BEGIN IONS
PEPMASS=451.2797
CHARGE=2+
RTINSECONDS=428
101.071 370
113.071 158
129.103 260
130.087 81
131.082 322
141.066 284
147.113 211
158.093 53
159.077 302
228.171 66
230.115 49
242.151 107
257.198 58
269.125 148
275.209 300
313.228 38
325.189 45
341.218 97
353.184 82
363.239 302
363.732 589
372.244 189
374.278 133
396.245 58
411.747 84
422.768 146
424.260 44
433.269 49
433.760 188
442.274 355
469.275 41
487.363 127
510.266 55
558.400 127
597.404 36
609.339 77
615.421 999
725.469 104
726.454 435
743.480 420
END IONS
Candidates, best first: {"GTQGALVKK": "99%"}
PTMs: none
Theoretical neutral mass: 900.5393 Da
Precursor error: +6.2 ppm
Intensity explained: 83%
Bonds covered: 8 of 8
Protein match: Adenylate kinase (adk, Q72AR0)
Protein positions: 14-22
Neutral mass: 900.545 Da
Order not fixed by the main ion series: none
Peak annotations: 147.113 y1 | 275.209 y2 | 374.278 y3 | 487.363 y4 | 558.400 y5 | 615.421 y6 | 743.480 y7 | 372.244 y7^2+ | 422.768 y8^2+ | 159.077 b2 | 129.103 y1-H2O | 130.087 y1-NH3 | 257.198 y2-H2O | 726.454 y7-NH3 | 363.732 y7-NH3^2+ | 141.066 b2-H2O | 269.125 b3-H2O | 510.266 b6-H2O | 609.339 b7-H2O | 131.082 a2 | 442.274 parent-H2O^2+ | 228.171 int. VK | 230.115 int. TQ | 242.151 int. GAL | 341.218 int. GALV | 101.071 imm Q

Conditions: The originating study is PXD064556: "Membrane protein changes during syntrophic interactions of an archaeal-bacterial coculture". Organisms in this study: Nitratidesulfovibrio vulgaris str. Hildenborough and Methanococcus maripaludis S2. Conditions of this sample: material: whole cells; medium: CCMA medium, anaerobic, 37 °C; time: stationary phase. Proteins were subjected to digestion with trypsin. Setup: Orbitrap Exploris 480, HCD.